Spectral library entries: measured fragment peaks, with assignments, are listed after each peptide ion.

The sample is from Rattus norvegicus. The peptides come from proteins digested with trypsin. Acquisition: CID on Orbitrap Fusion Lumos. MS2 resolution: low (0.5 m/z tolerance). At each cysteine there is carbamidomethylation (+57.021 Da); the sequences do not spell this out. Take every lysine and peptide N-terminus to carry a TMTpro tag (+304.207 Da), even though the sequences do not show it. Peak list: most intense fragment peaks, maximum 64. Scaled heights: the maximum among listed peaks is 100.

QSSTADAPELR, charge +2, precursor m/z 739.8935
288.2[13%] y2
405.2[1%]
433.3[7%] b1
491.3[2%]
497.3[3%] y4-NH3
514.3[5%] y4
520.3[3%] b2
567.3[2%] y5-H2O
568.3[2%] y5-NH3
585.3[100%] y5
586.3[11%] y5 iso1
587.3[12%]
587.9[45%]
588.9[7%]
606.9[14%]
608.0[1%]
615.0[1%]
654.4[4%]
690.2[2%]
695.9[4%]
700.5[2%]
704.3[2%]
707.7[2%]
708.4[4%] b4
718.0[2%]
718.8[2%]
722.2[7%]
727.8[1%]
731.1[12%] prec-H2O(2+)
731.8[2%]
733.9[3%]
771.4[1%]
779.4[3%] b5
864.6[4%]
872.5[2%]
876.4[2%] b6-H2O
877.5[1%]
893.5[2%]
894.5[99%] b6
895.4[10%] b6 iso1
939.3[2%]
959.5[3%] y9
965.5[13%] b7
966.5[2%] b7 iso1
994.9[2%]
1020.2[2%]
1029.2[8%]
1030.3[5%]
1031.4[5%]
1032.2[5%]
1046.5[9%] y10
1047.5[2%] y10 iso1
1191.6[14%] b9
1192.6[2%] b9 iso1
1249.6[2%]
1304.7[3%] b10
1317.7[6%]
1318.6[8%]
1319.7[4%]
1320.6[5%]
1321.7[4%]
1322.7[8%]
1323.6[8%]
1324.7[4%]
Estimated confidence: very high